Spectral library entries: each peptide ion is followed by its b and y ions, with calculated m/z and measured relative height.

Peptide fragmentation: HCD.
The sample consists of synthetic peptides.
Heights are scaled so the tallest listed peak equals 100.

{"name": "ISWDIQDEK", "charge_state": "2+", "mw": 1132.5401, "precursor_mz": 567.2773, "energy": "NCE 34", "msms": [[147.113, 17, "y1+"], [201.123, 56, "b2+"], [276.155, 45, "y2+"], [387.203, 2, "b3+"], [391.182, 53, "y3+"], [467.219, 5, "y7++"], [502.230, 48, "b4+"], [519.241, 56, "y4+"], [615.314, 2, "b5+"], [632.325, 74, "y5+"], [747.352, 100, "y6+"], [933.431, 69, "y7+"], [1020.463, 90, "y8+"]]}

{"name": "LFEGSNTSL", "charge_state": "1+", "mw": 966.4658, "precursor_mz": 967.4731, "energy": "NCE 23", "msms": [[219.134, 2, "y2+"], [261.160, 9, "b2+"], [320.182, 5, "y3+"], [390.202, 7, "b3+"], [434.225, 14, "y4+"], [521.257, 12, "y5+"], [534.256, 18, "b5+"], [578.278, 36, "y6+"], [648.299, 44, "b6+"], [707.321, 80, "y7+"], [749.346, 100, "b7+"], [836.378, 48, "b8+"], [854.389, 14, "y8+"]]}

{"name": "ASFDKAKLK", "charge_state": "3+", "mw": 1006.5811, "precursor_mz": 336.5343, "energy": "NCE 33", "msms": [[147.113, 86, "y1+"], [159.076, 28, "b2+"], [260.197, 67, "y2+"], [294.216, 17, "y5++"], [351.729, 25, "y6++"], [388.292, 40, "y3+"], [425.263, 36, "y7++"], [459.329, 100, "y4+"], [468.779, 25, "y8++"], [549.267, 27, "b5+"], [587.424, 57, "y5+"], [702.451, 90, "y6+"], [849.519, 4, "y7+"]]}